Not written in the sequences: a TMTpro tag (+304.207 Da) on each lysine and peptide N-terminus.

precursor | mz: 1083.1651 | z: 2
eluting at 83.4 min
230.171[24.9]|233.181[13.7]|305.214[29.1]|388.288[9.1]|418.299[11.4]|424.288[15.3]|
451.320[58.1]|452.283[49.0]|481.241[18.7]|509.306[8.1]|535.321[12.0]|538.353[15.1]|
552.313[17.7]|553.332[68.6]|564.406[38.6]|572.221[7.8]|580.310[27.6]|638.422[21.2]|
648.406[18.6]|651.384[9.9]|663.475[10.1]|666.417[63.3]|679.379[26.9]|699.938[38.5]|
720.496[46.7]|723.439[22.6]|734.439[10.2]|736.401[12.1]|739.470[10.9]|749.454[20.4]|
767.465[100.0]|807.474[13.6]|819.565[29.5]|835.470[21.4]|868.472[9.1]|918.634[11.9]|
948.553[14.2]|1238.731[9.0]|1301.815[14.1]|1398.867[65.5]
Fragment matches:
ion	m/z
cleaved tag	305.21
a1	424.29
y1	451.32
b1	452.28
int PPSAQ	481.24
b2-H2O	535.32
b2	553.33
y2	564.41
int PPSAQV	580.31
a3	638.42
b3-H2O	648.41
y3	663.48
b3	666.42
y11++	699.94
y4	720.50
a4	739.47
b4-H2O	749.45
b4	767.47
y5	819.57
y6	918.63
y10	1301.82
y11	1398.87
Proposed peptides:
* FTITPPSAQVVGVLK (0.99)
Mods: only the fixed ones | Formula: C89[13C]14H171N19[15N]4O26 | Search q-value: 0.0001 | Protein: F-actin-capping protein subunit alpha-1 (Capza1, P47753) | Position in protein: 179-193 | Species: Mus musculus | Residues whose order the peaks leave open: P6-Q9

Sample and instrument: The sample originates from Mus musculus. Recorded for this sample: run type: fraction series; material: liver; fraction: 15. Cleaved with trypsin. Acquisition details: instrument Orbitrap Exploris 480, fragmentation HCD.